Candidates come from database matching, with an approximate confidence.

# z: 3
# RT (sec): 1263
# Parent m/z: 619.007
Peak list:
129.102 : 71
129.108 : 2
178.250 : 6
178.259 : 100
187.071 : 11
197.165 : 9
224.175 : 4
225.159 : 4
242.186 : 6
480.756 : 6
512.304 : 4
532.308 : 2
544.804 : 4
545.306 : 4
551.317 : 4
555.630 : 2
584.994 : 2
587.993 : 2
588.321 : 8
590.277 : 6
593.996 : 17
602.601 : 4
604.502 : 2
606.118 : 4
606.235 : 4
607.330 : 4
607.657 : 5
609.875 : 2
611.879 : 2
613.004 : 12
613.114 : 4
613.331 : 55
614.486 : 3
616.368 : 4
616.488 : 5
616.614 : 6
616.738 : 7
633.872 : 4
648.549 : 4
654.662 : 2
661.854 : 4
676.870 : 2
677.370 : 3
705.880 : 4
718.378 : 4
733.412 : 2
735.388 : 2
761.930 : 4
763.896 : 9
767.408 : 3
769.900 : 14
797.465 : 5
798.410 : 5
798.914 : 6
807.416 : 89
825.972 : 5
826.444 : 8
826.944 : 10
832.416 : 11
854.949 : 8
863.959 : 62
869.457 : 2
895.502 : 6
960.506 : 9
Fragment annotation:
187.071 → y2-H2O
224.175 → b2-H2O
225.159 → b2-NH3
242.186 → b2
480.756 → y9^2+
512.304 → b9^2+
544.804 → y10^2+
545.306 → y10^2+ iso1
590.277 → y6
613.004 → precursor-H2O^3+
613.331 → precursor-NH3^3+
661.854 → y12^2+
718.378 → y7
735.388 → y13^2+
761.930 → b13^2+
763.896 → y14^2+
767.408 → b7
797.465 → b14^2+
798.410 → y15-H2O^2+
798.914 → y15-NH3^2+
807.416 → y15^2+
825.972 → b15^2+
832.416 → y8
854.949 → y16-H2O^2+
863.959 → y16^2+
895.502 → b8
960.506 → y9
What it could be:
* KLSGFSFKKNKKEAGEG | almost certain
Mods: none
Elemental formula: C83H135N23O25
Theoretical neutral mass: 1853.9999 Da
Explained intensity: 51%
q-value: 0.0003

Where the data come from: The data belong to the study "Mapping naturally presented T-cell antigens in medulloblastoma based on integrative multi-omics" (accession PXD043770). The biological source of the sample is Homo sapiens. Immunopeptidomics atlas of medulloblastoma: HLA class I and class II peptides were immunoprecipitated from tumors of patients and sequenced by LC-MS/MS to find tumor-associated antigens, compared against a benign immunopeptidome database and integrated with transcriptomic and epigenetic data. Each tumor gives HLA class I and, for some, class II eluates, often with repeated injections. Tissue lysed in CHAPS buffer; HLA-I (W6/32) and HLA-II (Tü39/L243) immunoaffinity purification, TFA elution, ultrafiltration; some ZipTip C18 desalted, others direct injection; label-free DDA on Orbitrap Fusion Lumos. Recorded for this sample: material: brain tumor tissue; clinical group: medulloblastoma; extract: HLA class II immunoprecipitation (Tü39 and L243). No protease was added before measurement. Note that the data were acquired on Orbitrap Fusion Lumos with HCD fragmentation.